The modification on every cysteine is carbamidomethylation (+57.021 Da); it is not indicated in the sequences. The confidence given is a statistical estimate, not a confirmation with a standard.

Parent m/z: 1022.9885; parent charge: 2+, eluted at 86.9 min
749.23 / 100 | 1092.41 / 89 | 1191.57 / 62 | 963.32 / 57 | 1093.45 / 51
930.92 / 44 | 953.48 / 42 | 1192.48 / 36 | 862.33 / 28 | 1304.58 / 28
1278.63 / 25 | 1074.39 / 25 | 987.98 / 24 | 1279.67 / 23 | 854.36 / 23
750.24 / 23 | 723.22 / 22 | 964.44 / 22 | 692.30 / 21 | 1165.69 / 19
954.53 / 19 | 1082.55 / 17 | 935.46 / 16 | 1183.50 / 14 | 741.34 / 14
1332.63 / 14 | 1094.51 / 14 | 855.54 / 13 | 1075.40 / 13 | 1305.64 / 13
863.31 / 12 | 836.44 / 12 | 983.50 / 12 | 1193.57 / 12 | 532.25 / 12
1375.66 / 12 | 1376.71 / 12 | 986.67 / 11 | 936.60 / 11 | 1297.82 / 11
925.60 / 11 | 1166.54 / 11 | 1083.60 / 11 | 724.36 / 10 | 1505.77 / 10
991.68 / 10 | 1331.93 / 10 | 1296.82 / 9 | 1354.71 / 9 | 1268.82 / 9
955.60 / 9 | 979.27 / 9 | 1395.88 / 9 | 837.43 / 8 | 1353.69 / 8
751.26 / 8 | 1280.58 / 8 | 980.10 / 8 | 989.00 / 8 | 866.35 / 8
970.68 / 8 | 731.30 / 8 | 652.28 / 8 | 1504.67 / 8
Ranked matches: {"EGIIQEALVETIGCSGMTH": "99%"}
PTMs: only the fixed ones
Share of listed intensity explained: 70%
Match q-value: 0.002
Peptide ends: one end was not made by the enzyme
Order taken from the database: E1-Q5, S15-H19
What each peak is: 532.25 -> y5, 692.30 -> y6, 749.23 -> y7, 862.33 -> y8, 963.32 -> y9, 1092.41 -> y10, 1191.57 -> y11, 1304.58 -> y12, 1375.66 -> y13, 1504.67 -> y14, 741.34 -> b7, 854.36 -> b8, 953.48 -> b9, 1082.55 -> b10, 1183.50 -> b11, 1296.82 -> b12, 1353.69 -> b13, 731.30 -> y7-H2O, 1074.39 -> y10-H2O, 652.28 -> b6-H2O, 836.44 -> b8-H2O, 935.46 -> b9-H2O, 1278.63 -> b12-H2O, 750.24 -> y7 13C, 855.54 -> b8 13C, 863.31 -> y8 13C, 936.60 -> b9-H2O 13C, 954.53 -> b9 13C, 964.44 -> y9 13C, 1075.40 -> y10-H2O 13C, 1083.60 -> b10 13C, 1093.45 -> y10 13C, 1192.48 -> y11 13C, 1305.64 -> y12 13C, 1376.71 -> y13 13C

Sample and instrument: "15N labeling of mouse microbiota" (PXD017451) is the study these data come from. Recorded for this sample: organism: Mus musculus gut microbiota; material: stool; treatment: 15N-labelled diet; mixture: labelled sample plus unlabelled day 0 reference. Protein digestion was performed with trypsin. Instrument: LTQ Orbitrap Elite (fragmentation by CID). Fragments were measured at unit resolution, so match them within 0.5 m/z.